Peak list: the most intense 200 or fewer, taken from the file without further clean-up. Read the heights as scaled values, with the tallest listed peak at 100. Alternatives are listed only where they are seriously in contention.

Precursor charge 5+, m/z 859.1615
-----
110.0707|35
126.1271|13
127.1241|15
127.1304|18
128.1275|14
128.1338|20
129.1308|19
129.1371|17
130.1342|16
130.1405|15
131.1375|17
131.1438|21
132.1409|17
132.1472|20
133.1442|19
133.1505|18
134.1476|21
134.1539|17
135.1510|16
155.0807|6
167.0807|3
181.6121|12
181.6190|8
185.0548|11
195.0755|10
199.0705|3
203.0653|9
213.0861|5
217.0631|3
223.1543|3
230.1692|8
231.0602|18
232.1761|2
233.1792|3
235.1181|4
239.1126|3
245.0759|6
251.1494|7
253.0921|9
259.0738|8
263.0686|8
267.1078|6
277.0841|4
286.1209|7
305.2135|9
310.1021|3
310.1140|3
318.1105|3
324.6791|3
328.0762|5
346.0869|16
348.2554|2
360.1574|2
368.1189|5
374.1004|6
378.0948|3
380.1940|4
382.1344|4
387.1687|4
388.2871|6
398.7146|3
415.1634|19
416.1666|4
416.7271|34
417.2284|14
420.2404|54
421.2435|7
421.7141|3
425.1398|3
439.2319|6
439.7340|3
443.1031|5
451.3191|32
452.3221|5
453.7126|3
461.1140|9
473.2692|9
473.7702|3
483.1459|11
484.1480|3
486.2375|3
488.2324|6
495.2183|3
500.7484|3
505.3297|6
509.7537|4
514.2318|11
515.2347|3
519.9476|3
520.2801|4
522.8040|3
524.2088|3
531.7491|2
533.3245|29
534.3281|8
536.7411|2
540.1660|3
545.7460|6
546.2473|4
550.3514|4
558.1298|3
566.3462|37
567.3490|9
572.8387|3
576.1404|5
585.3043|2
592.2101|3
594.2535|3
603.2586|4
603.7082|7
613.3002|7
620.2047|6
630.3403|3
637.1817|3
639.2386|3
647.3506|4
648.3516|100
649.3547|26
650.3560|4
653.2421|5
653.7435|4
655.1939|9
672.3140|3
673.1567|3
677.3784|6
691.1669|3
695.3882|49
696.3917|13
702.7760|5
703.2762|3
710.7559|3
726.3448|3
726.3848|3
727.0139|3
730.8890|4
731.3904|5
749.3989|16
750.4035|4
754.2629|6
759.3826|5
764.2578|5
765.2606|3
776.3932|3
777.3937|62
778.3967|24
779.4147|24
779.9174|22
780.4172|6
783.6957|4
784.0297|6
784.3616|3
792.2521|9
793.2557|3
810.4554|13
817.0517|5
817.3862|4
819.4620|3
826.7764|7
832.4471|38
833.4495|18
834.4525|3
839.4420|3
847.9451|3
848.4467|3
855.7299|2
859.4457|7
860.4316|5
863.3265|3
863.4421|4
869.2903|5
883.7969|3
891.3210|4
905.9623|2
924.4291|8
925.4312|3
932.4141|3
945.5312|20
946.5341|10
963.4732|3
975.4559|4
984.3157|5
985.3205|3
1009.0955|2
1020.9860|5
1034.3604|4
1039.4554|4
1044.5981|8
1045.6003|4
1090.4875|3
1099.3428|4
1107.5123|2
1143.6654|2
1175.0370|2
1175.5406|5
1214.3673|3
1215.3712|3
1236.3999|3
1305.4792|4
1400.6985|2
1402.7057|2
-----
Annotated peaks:
- immonium H, 110.0707
- reporter ion, 126.1271
- reporter ion, 127.1241
- reporter ion, 127.1304
- reporter ion, 128.1275
- reporter ion, 128.1338
- reporter ion, 129.1308
- reporter ion, 129.1371
- reporter ion, 130.1342
- reporter ion, 130.1405
- reporter ion, 131.1375
- reporter ion, 131.1438
- reporter ion, 132.1409
- reporter ion, 132.1472
- reporter ion, 133.1442
- reporter ion, 133.1505
- reporter ion, 134.1476
- reporter ion, 134.1539
- reporter ion, 135.1510
- int. PG, 155.0807
- int. DD-CO, 203.0653
- int. LH-CO, 223.1543
- int. DD, 231.0602
- int. HP, 235.1181
- int. HE-CO, 239.1126
- int. DE, 245.0759
- int. LH, 251.1494
- int. DH, 253.0921
- int. EM[Oxidation]-H2O, 259.0738
- int. M[Oxidation]D, 263.0686
- int. HE, 267.1078
- int. EM[Oxidation], 277.0841
- int. PGM, 286.1209
- intact tag, 305.2135
- int. GDH, 310.1140
- int. GME, 318.1105
- int. DDD, 346.0869
- int. MEV, 360.1574
- int. DHD, 368.1189
- int. M[Oxidation]DD, 378.0948
- int. LHE, 380.1940
- int. HED, 382.1344
- int. PGME, 415.1634
- int. PGME isotope, 416.1666
- y4++, 416.7271
- y4++ isotope, 417.2284
- b1, 420.2404
- b1 isotope, 421.2435
- int. GDHD, 425.1398
- y1, 451.3191
- y1 isotope, 452.3221
- int. DDDD, 461.1140
- y5++, 473.2692
- y5++ isotope, 473.7702
- int. DHDD, 483.1459
- int. DHDD isotope, 484.1480
- int. LHED, 495.2183
- a2, 505.3297
- int. PGMEV, 514.2318
- int. PGMEV isotope, 515.2347
- y11+++, 519.9476
- y11+++ isotope, 520.2801
- y6++, 522.8040
- b2, 533.3245
- b2 isotope, 534.3281
- y2, 566.3462
- y2 isotope, 567.3490
- int. PGMEVV, 613.3002
- b3-H2O, 630.3403
- b3, 648.3516
- b3 isotope, 649.3547
- b3 2nd isotope, 650.3560
- y3-H2O, 677.3784
- y3, 695.3882
- y3 isotope, 696.3917
- y16+++, 726.3448
- y10++, 730.8890
- y10++ isotope, 731.3904
- a4, 749.3989
- a4 isotope, 750.4035
- b4-H2O, 759.3826
- b4, 777.3937
- b4 isotope, 778.3967
- y11++, 779.4147
- y11++ isotope, 779.9174
- y11++ 2nd isotope, 780.4172
- y18+++, 783.6957
- y18+++ isotope, 784.0297
- y18+++ 2nd isotope, 784.3616
- y4, 832.4471
- y4 isotope, 833.4495
- y4 2nd isotope, 834.4525
- y12++, 847.9451
- y12++ isotope, 848.4467
- b5-CH4SO, 860.4316
- b5, 924.4291
- b5 isotope, 925.4312
- y5, 945.5312
- y5 isotope, 946.5341
- b6-CH4SO, 975.4559
- b6, 1039.4554
- y6, 1044.5981
- y6 isotope, 1045.6003
- b7-CH4SO, 1090.4875
- y7, 1143.6654
- y18++, 1175.0370
- y18++ isotope, 1175.5406
Peptide matches:
- [TMTpro]-DLDEM[Oxidation]DDDDDDDDVGDHDDDHPGMEVVLHEDK[TMTpro], 99%
PTMs: a TMTpro tag on the N-terminus, oxidation on M5 and a TMTpro tag on K32
Molecular formula: C161[13C]14H261N41[15N]4O76S2
Theoretical neutral mass: 4290.7734 Da
From protein: 116 kDa U5 small nuclear ribonucleoprotein component (EFTUD2, Q15029)
Position in protein: 32-63
Organism: Homo sapiens
Measured neutral mass: 4290.771 Da
Residues the ladder does not order: D7-V14, G15-D16, H17-D20, G23-E25

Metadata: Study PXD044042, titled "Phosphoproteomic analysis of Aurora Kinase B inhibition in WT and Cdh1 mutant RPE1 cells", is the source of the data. The sample material stems from Homo sapiens. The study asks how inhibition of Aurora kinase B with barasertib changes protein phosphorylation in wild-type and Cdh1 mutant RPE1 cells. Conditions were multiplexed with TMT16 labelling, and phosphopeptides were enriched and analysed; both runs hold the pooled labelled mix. Sample details: strain: RPE1; material: cells; tmt mix: wild type and Cdh1 mutant, barasertib and untreated. Enzyme used for proteolysis: trypsin. Precursors were fragmented using HCD; instrument: Orbitrap Eclipse.